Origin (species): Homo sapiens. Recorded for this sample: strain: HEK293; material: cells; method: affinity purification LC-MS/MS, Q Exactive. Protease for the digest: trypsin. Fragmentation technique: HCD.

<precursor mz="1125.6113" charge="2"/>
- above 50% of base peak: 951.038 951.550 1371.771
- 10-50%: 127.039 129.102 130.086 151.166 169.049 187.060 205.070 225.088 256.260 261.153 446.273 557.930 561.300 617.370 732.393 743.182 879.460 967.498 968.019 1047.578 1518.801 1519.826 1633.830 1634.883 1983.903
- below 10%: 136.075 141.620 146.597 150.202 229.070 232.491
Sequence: FKLDLDFPNLPYLLDGKNK - 0.90
Monoisotopic mass: 2249.2096 Da
Error: -0.7 ppm
Intensity explained: 42%
Bond coverage: 7 of 18
Protein: Glutathione S-transferase Mu 3 (GSTM3, P21266)
Protein positions: 55-73
Peak labels:
* 261.153 = y2
* 446.273 = y4
* 561.300 = y5
* 1047.578 = y9
* 1371.771 = y12
* 1633.830 = y14
* 617.370 = b5
* 732.393 = b6
* 879.460 = b7
* 129.102 = y1-H2O
* 130.086 = y1-NH3
* 136.075 = imm Y